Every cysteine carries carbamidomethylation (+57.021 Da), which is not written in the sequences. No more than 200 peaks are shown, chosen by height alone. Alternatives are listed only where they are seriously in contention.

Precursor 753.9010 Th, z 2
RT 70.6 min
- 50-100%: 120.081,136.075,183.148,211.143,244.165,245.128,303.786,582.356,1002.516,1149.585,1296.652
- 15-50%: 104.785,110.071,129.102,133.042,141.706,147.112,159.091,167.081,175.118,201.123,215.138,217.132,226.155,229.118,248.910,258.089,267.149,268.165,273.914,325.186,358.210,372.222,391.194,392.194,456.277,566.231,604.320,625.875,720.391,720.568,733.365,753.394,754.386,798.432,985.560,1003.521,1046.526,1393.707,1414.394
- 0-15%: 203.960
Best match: LPFFGFSEPIGAPK (0.99)
Mods: none; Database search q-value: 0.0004; From protein: E1 ubiquitin-activating enzyme (LOC116294644, A0A6P8HP33); Observed mass: 1505.787 Da; Specificity: one end was not made by the enzyme
Peak annotations:
120.081: imm. F
129.102: y1-H2O
147.112: y1
183.148: a2
211.143: b2
217.132: internal-PF-CO
226.155: y2-H2O
244.165: y2
245.128: internal-PF
268.165: internal-PIG
358.210: b3
372.222: y4
392.194: internal-PFF
582.356: y6
798.432: y8
1002.516: y10
1003.521: y10 M+1
1149.585: y11
1296.652: y12
1393.707: y13

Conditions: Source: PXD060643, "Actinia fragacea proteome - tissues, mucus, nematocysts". Sample from Actinia fragacea. The sample: extract: SDT buffer protein extract, trypsin digest. Peptides were produced with trypsin as the protease. How were the spectra acquired? On Q Exactive HF, using HCD.